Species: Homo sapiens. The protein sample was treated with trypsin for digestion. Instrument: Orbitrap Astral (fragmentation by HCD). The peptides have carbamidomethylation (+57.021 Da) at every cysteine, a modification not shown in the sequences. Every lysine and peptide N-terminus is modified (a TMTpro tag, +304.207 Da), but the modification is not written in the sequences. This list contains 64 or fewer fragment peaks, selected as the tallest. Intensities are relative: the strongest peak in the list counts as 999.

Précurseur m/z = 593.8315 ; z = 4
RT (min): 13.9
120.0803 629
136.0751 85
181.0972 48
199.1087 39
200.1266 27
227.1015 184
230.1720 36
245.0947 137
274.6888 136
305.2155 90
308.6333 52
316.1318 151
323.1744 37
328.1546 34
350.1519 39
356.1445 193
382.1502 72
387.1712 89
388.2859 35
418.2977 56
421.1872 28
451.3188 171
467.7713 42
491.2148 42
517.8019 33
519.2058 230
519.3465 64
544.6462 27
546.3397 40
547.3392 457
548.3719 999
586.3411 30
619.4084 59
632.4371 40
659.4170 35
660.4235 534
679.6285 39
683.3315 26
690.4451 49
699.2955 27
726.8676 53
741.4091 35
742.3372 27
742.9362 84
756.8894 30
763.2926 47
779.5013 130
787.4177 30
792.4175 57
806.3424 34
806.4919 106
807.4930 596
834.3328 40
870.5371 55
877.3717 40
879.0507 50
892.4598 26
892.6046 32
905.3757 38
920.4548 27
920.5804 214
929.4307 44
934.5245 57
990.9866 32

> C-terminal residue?
K, that is, lysine.

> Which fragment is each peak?
  451.3188 y1 +K
  548.3719 y2 +P
  274.6888 y2^2+
  619.4084 y3 +A
  690.4451 y4 +A
  934.5245 y6 +PM(ox)
  467.7713 y6^2+
  726.8676 y10^2+
  418.2977 b1 +L
  547.3392 b2 +E
  660.4235 b3 +L
  807.4930 b4 +F
  920.5804 b5 +L
  870.5371 y6-CH4SO
  519.3465 a2
  779.5013 a4
  199.1087 internal-PE-CO
  227.1015 internal-PE
  245.0947 internal-PM(ox)
  316.1318 internal-PM(ox)A
  356.1445 internal-PEE
  387.1712 internal-PM(ox)AA
  519.2058 internal-PEEY
  763.2926 internal-PEEYPM(ox)
  120.0803 imm. F
  136.0751 imm. Y
  305.2155 intact tag

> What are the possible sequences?
LELFLPEEYPM(ox)AAPK (99%)

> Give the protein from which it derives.
Ubiquitin-conjugating enzyme E2 N (UBE2N, P61088), residues 54 to 68.

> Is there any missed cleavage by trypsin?
No.